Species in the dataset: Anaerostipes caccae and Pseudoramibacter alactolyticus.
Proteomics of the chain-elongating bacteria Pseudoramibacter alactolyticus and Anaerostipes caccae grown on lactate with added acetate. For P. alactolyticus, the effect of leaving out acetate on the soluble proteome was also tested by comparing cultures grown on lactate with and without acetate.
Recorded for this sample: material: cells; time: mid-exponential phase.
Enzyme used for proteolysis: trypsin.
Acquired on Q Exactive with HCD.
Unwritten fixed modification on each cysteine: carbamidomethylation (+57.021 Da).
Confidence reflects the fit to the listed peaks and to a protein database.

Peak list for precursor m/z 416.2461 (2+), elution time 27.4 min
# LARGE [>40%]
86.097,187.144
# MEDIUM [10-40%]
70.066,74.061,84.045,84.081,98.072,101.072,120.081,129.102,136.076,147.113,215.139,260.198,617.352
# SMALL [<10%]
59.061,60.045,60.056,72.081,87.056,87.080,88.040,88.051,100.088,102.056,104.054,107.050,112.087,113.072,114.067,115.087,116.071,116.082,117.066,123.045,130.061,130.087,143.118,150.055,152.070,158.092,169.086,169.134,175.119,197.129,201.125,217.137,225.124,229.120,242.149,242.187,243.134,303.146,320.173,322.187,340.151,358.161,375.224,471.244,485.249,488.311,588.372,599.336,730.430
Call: TLEIDLK
Estimated probability: 0.99
Modifications: none
Precursor error: +3.3 ppm
Share of listed intensity explained: 63%
Backbone bonds with an ion: 6 of 6
Organism: Anaerostipes caccae
Order not shown by the fragments: none
Peak labels:
  74.061 a1
  84.045 imm E-H2O
  84.081 imm K-NH3
  86.097 imm L/I
  88.040 imm D
  102.056 imm E
  129.102 y1-H2O
  130.087 y1-NH3
  147.113 y1
  187.144 a2
  197.129 b2-H2O
  201.125 ID-CO internal
  215.139 b2
  225.124 LE-H2O internal
  229.120 ID internal
  242.187 y2-H2O
  243.134 LE internal
  260.198 y2
  340.151 EID-H2O internal
  358.161 EID internal
  375.224 y3
  471.244 LEID internal
  488.311 y4
  599.336 y5-H2O
  617.352 y5
  730.430 y6